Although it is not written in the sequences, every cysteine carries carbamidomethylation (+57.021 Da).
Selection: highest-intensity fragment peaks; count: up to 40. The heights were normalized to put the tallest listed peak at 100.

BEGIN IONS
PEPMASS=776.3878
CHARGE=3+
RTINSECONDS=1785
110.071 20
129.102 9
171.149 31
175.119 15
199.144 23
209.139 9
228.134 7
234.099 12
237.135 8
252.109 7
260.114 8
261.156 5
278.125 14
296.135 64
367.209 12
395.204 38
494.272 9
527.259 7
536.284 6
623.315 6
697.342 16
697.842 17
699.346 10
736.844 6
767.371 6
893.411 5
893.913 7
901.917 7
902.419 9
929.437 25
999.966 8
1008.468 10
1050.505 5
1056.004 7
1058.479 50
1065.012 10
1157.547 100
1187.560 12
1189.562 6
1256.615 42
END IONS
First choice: VVINVYEGH(ox)LHGYGVFHENK - 35% / none of these - 65%
Interpreted peaks:
261.16 → y2+
527.26 → y4+
1050.51 → y9+
1187.56 → y10+
901.92 → y15++
1008.47 → y17++
1065.01 → y18++
199.14 → b2+
129.10 → y1-H2O+
893.41 → y15-NH3++
999.97 → y17-NH3++
1056.00 → y18-H2O++
171.15 → a2+
110.07 → immonium H
893.91 → y15-NH3++ iso1
902.42 → y15++ iso1

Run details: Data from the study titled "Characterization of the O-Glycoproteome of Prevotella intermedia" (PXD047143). Origin (species): Prevotella intermedia ATCC 25611 = DSM 20706. The sample: strain: ATCC 25611. Proteolysis: trypsin. The mass spectrometer used for acquisition was Orbitrap Fusion Lumos.